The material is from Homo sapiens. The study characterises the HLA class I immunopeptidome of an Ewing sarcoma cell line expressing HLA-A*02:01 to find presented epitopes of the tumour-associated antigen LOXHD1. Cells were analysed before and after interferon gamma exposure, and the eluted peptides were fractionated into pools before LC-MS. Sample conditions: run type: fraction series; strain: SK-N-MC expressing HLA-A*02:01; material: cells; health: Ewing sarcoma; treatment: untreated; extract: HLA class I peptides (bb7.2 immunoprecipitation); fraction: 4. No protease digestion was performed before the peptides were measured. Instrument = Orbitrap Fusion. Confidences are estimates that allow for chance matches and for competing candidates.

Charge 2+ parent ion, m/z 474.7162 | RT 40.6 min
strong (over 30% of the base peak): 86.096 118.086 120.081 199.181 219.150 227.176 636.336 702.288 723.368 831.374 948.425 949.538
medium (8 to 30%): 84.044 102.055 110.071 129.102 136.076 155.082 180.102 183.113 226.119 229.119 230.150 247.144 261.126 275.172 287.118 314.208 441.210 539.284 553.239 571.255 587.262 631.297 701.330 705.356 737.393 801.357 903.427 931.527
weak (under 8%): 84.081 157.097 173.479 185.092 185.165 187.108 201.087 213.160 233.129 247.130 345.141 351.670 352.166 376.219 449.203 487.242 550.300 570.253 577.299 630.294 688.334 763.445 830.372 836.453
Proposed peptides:
1) FVDSAAAHM (confidence 0.99)
Elemental formula: C41H61N11O13S | Precursor mass error: +0.8 ppm | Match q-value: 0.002 | Source protein: Zinc finger protein ZIC 2 (ZIC2, O95409) | Position in protein: 49-57
Ions assigned:
110.071 Imm-H
120.081 Imm-F
219.150 a2
247.144 b2
287.118 y2
345.141 int DSAA
449.203 b4
587.262 y6
702.288 y7
801.357 y8
948.425 parent